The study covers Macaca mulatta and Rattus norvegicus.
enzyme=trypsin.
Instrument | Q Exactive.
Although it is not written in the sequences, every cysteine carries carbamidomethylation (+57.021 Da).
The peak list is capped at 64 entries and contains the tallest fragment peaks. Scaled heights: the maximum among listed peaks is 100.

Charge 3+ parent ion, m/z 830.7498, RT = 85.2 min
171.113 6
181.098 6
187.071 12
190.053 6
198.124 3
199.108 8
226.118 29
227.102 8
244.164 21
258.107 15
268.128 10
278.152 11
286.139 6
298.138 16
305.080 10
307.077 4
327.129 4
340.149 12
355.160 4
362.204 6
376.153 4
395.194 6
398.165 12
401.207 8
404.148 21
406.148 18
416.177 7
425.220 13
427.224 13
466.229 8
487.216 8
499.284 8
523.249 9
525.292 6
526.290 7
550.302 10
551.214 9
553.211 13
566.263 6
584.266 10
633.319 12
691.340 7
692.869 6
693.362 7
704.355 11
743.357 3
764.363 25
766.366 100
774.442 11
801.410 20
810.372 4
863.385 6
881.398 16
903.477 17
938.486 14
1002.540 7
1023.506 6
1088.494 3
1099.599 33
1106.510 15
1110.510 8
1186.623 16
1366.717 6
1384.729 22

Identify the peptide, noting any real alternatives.
EGAASPAPEAPQPTSPVETSTQLPK (99%)

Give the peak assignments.
244.164 is y2+ +PK, 774.442 is y7+, 903.477 is y8+ +E, 1002.540 is y9+ +V, 1099.599 is y10+ +P, 550.302 is y10++, 1186.623 is y11+ +S, 1384.729 is y13+ +PT, 692.869 is y13++, 187.071 is b2+ +EG, 258.107 is b3+ +A, 416.177 is b5+ +AS, 584.266 is b7+ +PA, 881.398 is b10+ +PEA, 1106.510 is b12+ +PQ, 1366.717 is y13-H2O+, 398.165 is b5-H2O+, 863.385 is b10-H2O+, 1088.494 is b12-H2O+, 268.128 is PTS-H2O internal, 286.139 is PTS internal, 298.138 is APE internal, 395.194 is PAPE internal, 466.229 is PAPEA internal, 523.249 is PEAPQ internal

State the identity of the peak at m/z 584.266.
Identity of m/z 584.266: b7+ - the first 7 residues (EGAASPA), charge 1+.

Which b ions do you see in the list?
b2, b3, b5, b7, b10 and b12.

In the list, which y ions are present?
y2, y7, y8, y9, y10, y11 and y13.